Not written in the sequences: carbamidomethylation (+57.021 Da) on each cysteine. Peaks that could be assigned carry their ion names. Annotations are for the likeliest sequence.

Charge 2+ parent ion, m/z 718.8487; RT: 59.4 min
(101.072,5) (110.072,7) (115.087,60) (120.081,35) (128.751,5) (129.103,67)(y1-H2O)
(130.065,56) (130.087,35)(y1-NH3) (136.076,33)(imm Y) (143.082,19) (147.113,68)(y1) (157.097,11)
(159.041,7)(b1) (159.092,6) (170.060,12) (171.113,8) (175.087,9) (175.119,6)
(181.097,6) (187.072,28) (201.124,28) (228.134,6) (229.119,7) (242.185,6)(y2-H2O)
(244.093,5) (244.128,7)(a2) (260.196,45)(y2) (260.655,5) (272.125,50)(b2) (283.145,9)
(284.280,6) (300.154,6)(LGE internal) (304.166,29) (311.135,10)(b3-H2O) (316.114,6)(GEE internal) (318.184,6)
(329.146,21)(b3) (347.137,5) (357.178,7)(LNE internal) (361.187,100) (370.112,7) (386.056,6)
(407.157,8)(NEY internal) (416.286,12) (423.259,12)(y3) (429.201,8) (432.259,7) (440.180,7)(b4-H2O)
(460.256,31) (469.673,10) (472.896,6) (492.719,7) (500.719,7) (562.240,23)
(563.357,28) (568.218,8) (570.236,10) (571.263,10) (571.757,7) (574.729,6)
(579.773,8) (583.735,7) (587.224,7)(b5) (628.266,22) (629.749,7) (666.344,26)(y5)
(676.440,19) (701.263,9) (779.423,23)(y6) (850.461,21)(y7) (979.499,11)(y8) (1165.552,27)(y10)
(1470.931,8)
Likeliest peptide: [+43.0058]-DLGEEALNEYLK
Confidence in the match: 99%
Theoretical neutral mass: 1435.6831 Da; Precursor mass error: -0.2 ppm; Explained intensity: 41%; Cleavages seen: 10 of 11; Protein: Mitochondrial 10-formyltetrahydrofolate dehydrogenase (ALDH1L2, Q3SY69); Order not fixed by the main ion series: N8-E9

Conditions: The material is from Homo sapiens. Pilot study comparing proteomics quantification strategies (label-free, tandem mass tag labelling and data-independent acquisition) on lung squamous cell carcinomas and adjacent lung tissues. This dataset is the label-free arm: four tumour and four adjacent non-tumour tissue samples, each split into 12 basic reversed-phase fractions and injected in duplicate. The sample: material: lung tissue; clinical group: lung squamous cell carcinoma tumor; method: label-free LC-MS/MS, Q Exactive, basic reversed-phase fractionation; fraction: bRPLC fraction 07. Peptides were produced with trypsin as the protease. Fragmentation by HCD.